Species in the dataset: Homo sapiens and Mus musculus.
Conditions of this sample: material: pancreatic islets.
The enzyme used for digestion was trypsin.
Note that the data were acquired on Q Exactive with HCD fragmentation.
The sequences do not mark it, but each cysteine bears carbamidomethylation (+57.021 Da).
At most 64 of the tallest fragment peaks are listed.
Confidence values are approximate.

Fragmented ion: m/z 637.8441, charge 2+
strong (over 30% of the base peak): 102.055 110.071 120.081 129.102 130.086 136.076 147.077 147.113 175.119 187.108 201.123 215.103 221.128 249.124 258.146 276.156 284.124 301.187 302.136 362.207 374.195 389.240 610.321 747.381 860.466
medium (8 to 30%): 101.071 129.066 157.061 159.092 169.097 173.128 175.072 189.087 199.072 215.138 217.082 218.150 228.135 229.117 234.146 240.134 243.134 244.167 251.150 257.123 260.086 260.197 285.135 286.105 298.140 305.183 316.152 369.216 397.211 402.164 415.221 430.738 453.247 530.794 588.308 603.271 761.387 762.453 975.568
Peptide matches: {"VDSLLHGTFSAK": 0.99}
Modifications: none; Calculated monoisotopic mass: 1273.6667 Da; Explained intensity: 55%; Bond coverage: 9 of 11; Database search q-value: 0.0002; Protein match: tRNA (adenine(58)-N(1))-methyltransferase non-catalytic subunit TRM6 (TRMT6, Q9UJA5); Protein's organism: Homo sapiens; Residues the ladder does not order: G7-F9
Fragment annotation: 147.11 y1; 218.15 y2; 305.18 y3; 610.32 y6; 747.38 y7; 374.20 y7^2+; 860.47 y8; 430.74 y8^2+; 530.79 y10^2+; 588.31 y11^2+; 215.10 b2; 302.14 b3; 415.22 b4; 129.10 y1-H2O; 130.09 y1-NH3; 201.12 y2-NH3; 284.12 b3-H2O; 397.21 b4-H2O; 187.11 a2; 221.13 int(TF-CO); 249.12 int(TF); 251.15 int(LH); 298.14 int(DSL-H2O); 316.15 int(DSL); 110.07 imm H; 120.08 imm F